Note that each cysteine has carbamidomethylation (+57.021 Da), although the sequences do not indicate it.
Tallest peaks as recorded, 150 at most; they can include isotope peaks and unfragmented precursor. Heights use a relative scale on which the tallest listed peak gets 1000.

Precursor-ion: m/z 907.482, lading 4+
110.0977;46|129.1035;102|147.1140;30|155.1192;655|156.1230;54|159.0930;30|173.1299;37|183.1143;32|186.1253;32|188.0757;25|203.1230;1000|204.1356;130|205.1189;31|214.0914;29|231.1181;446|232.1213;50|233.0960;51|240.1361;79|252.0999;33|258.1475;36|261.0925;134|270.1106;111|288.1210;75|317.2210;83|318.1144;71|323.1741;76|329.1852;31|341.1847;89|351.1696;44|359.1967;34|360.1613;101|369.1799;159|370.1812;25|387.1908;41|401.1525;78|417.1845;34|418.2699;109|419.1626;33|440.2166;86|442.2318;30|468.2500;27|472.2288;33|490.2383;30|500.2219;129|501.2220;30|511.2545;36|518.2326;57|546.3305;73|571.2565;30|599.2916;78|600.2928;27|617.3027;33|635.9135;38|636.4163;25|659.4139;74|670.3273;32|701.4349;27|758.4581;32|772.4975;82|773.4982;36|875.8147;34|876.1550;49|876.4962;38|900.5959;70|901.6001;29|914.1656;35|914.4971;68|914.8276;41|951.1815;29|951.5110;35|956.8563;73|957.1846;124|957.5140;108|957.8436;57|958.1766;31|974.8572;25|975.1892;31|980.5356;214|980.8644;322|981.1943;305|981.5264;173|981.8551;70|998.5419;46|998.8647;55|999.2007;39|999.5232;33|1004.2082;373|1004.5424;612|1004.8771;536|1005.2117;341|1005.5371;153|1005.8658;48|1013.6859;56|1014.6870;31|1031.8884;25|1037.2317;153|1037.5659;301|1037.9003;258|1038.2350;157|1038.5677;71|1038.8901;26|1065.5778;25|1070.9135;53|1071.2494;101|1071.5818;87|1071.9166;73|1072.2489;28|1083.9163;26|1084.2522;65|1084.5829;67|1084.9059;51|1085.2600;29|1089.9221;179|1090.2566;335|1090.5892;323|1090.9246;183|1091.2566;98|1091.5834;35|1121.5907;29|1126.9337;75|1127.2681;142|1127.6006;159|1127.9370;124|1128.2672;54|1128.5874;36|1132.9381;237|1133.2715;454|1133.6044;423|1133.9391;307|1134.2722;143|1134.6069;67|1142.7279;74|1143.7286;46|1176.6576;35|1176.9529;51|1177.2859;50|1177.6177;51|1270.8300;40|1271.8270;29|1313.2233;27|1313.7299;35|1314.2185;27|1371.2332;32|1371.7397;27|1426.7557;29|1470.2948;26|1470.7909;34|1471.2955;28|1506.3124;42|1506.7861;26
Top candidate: VMEGTVAAQDEFYRSGWALNMKELKLLQTIGK 99%
Modified residues: none; Chemical formula: C162H260N42O48S2; Share of listed intensity explained: 74%; Bonds covered: 22 of 31; Protein: Tyrosine-protein kinase CSK (CSK, P41240); Position in protein: 172-203; Organism: Homo sapiens; Residues whose order the peaks leave open: V1-M2, E11-L19
Marked peaks: [(129.1035, "y1-H2O"), (147.1140, "y1"), (159.0930, "imm. W"), (186.1253, "y2-H2O"), (203.1230, "a2"), (204.1356, "y2"), (231.1181, "b2"), (232.1213, "b2 13C"), (233.0960, "int. ME-CO"), (240.1361, "int. KE-H2O"), (258.1475, "int. KE"), (261.0925, "int. ME"), (270.1106, "int. EGT-H2O"), (288.1210, "int. EGT"), (317.2210, "y3"), (318.1144, "int. MEG"), (329.1852, "int. GTVA"), (360.1613, "b3"), (387.1908, "int. EGTV"), (417.1845, "b4"), (418.2699, "y4"), (419.1626, "int. MEGT"), (490.2383, "a5"), (500.2219, "b5-H2O"), (501.2220, "b5-H2O 13C"), (518.2326, "b5"), (546.3305, "y5"), (599.2916, "b6-H2O"), (600.2928, "b6-H2O 13C"), (617.3027, "b6"), (635.9135, "y11^2"), (636.4163, "y11^2 13C"), (659.4139, "y6"), (670.3273, "b7-H2O"), (701.4349, "y12^2"), (758.4581, "y13^2"), (772.4975, "y7"), (773.4982, "y7 13C"), (875.8147, "y22^3"), (876.1550, "y22^3 13C"), (876.4962, "y22^3 13C2"), (900.5959, "y8"), (901.6001, "y8 13C"), (914.1656, "y23^3"), (914.4971, "y23^3 13C"), (914.8276, "y23^3 13C2"), (956.8563, "y24^3"), (957.1846, "y24^3 13C"), (957.5140, "y24^3 13C2"), (957.8436, "y24^3 13C3"), (980.5356, "y25^3"), (980.8644, "y25^3 13C"), (981.1943, "y25^3 13C2"), (981.5264, "y25^3 13C3"), (1004.2082, "y26^3"), (1004.5424, "y26^3 13C"), (1004.8771, "y26^3 13C2"), (1005.2117, "y26^3 13C3"), (1013.6859, "y9"), (1014.6870, "y9 13C"), (1037.2317, "y27^3"), (1037.5659, "y27^3 13C"), (1037.9003, "y27^3 13C2"), (1038.2350, "y27^3 13C3"), (1070.9135, "y28^3"), (1071.2494, "y28^3 13C"), (1071.5818, "y28^3 13C2"), (1071.9166, "y28^3 13C3"), (1089.9221, "y29^3"), (1090.2566, "y29^3 13C"), (1090.5892, "y29^3 13C2"), (1090.9246, "y29^3 13C3"), (1132.9381, "y30^3"), (1133.2715, "y30^3 13C"), (1133.6044, "y30^3 13C2"), (1133.9391, "y30^3 13C3"), (1142.7279, "y10"), (1143.7286, "y10 13C"), (1270.8300, "y11"), (1271.8270, "y11 13C"), (1313.2233, "y22^2"), (1313.7299, "y22^2 13C"), (1470.2948, "y25^2"), (1470.7909, "y25^2 13C"), (1471.2955, "y25^2 13C2")]

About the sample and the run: Source species: Homo sapiens. Cleavage enzyme: trypsin. Tandem mass spectra were obtained by HCD.